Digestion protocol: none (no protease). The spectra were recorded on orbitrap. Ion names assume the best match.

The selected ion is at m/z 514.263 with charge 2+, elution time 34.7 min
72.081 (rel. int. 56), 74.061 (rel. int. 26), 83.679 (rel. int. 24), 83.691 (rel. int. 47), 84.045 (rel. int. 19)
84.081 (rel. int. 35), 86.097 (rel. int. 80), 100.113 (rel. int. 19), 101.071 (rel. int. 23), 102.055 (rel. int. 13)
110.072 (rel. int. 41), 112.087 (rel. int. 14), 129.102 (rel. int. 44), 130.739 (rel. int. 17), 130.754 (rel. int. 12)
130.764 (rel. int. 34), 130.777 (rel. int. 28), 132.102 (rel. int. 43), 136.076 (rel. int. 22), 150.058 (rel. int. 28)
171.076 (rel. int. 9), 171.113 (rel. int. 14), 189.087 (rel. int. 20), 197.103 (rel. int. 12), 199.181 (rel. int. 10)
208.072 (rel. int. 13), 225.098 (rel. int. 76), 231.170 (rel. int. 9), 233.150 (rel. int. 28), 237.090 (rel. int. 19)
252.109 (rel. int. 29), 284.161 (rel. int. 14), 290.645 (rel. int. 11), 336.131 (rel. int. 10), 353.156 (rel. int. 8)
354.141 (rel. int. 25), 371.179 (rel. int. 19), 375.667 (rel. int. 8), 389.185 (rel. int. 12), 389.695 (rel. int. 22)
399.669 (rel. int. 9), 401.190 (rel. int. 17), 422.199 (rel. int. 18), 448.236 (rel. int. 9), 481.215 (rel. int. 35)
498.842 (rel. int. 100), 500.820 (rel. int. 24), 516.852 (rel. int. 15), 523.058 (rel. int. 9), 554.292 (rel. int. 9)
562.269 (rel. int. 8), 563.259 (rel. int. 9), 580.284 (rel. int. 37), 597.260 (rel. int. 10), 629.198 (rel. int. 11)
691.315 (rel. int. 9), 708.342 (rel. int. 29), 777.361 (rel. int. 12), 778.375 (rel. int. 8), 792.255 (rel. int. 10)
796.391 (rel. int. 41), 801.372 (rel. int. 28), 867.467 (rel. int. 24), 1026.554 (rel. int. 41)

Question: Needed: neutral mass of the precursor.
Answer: From (m/z − 1.00728) × 2 we get 1026.511 Da.

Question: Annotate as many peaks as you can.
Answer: {"y1+": 132.102, "y2+": 233.150, "y4+": 448.236, "b2+": 252.109, "b3+": 353.156, "b4+": 481.215, "b5+": 580.284, "b5++": 290.645, "b6+": 708.342, "b3-NH3+": 336.131, "b5-H2O+": 562.269, "b5-NH3+": 563.259, "b6-NH3+": 691.315, "b7-H2O+": 777.361, "b7-H2O++": 389.185, "immonium V": 72.081, "immonium T": 74.061, "immonium Q-NH3": 84.045, "immonium L/I": 86.097, "immonium Q": 101.071, "immonium H": 110.072}

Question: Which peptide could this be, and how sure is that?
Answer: NHTQVQSTL (prob. 99%)

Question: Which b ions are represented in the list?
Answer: b2, b3, b4, b5 and b6.